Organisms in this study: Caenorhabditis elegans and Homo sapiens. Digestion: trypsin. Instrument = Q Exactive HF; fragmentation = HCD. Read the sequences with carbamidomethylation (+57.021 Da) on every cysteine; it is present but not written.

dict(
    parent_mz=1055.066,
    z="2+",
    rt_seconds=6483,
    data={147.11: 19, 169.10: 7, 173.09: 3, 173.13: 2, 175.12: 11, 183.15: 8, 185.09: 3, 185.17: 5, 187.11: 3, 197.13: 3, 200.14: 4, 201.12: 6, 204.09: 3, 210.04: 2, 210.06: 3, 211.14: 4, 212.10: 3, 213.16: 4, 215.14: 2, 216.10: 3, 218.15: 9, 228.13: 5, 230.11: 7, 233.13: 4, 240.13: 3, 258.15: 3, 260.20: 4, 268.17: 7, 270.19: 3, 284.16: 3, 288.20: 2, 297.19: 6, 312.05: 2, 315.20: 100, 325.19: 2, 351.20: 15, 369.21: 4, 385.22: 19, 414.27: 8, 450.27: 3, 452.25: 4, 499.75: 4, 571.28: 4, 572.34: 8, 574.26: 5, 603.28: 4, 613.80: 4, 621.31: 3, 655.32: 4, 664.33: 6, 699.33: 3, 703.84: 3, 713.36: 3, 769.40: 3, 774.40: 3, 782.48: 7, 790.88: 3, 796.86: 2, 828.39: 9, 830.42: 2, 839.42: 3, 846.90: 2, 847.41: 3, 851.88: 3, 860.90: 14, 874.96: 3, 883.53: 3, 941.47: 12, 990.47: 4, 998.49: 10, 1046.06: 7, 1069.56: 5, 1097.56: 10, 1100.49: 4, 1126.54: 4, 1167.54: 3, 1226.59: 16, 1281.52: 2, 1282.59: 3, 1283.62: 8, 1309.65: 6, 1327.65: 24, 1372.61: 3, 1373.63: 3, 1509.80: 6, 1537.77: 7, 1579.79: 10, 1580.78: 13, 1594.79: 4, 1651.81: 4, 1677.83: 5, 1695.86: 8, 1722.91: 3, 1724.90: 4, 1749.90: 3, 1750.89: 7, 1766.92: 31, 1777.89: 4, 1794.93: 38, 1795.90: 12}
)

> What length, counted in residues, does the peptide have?
A total of 20 residues.

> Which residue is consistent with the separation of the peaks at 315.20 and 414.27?
The match is valine (V): gap 99.07, residue mass 99.07.

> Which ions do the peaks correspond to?
147.11 y1 +K, 218.15 y2 +A, 315.20 y3 +P, 414.27 y4 +V, 572.34 y6 +GT, 782.48 y8 +PI, 883.53 y9 +T, 1724.90 y17, 270.19 b2 +RL, 385.22 b3 +D, 571.28 b5 +GE, 828.39 b7 +QE, 941.47 b8 +I, 998.49 b9 +G, 1097.56 b10 +V, 1226.59 b11 +E, 613.80 b11++, 1327.65 b12 +T, 664.33 b12++, 1537.77 b14 +PI, 769.40 b14++, 1695.86 b16 +GT, 1794.93 b17 +V, 200.14 y2-H2O, 201.12 y2-NH3, 297.19 y3-H2O, 1309.65 b12-H2O, 655.32 b12-H2O++, 703.84 b13-H2O++, 1677.83 b16-H2O, 839.42 b16-H2O++, 1777.89 b17-NH3, 1509.80 a14, 1766.92 a17, 1046.06 precursor-H2O++, 169.10 int. PA, 183.15 int. PI-CO, 197.13 int. VP, 211.14 int. PI, 240.13 int. GTV-H2O, 258.15 int. GTV, 268.17 int. PIG, 369.21 int. TPIG

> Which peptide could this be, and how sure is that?
RLDGEQEIGVETPIGTVPAK (firm, 99%)